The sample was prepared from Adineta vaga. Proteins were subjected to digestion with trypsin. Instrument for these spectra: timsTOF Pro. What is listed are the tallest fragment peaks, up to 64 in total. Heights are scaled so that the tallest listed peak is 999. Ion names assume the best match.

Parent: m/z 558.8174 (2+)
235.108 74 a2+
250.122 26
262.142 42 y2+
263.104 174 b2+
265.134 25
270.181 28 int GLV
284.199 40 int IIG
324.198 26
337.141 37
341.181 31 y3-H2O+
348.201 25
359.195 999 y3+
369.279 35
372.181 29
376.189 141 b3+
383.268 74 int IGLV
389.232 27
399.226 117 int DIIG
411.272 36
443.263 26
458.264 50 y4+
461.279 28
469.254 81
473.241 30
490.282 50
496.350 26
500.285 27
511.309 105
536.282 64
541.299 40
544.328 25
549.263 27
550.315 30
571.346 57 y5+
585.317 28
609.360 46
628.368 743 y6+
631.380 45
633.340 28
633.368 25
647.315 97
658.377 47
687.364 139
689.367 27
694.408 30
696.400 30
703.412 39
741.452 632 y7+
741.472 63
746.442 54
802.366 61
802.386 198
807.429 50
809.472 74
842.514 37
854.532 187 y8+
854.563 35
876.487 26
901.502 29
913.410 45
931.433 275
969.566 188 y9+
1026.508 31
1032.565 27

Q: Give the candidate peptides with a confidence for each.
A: FDIIGLVPDK
Confidence: firm

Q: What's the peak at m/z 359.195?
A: Identity of m/z 359.195: y3+ - the last 3 residues (PDK), charge 1+.

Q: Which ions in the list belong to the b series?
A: b2 and b3.

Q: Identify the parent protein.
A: CBS domain-containing protein (QVE165_LOCUS60710, A0A816EAY3, Adineta steineri), residues 647 to 656; number of other genes with the same peptide: 4.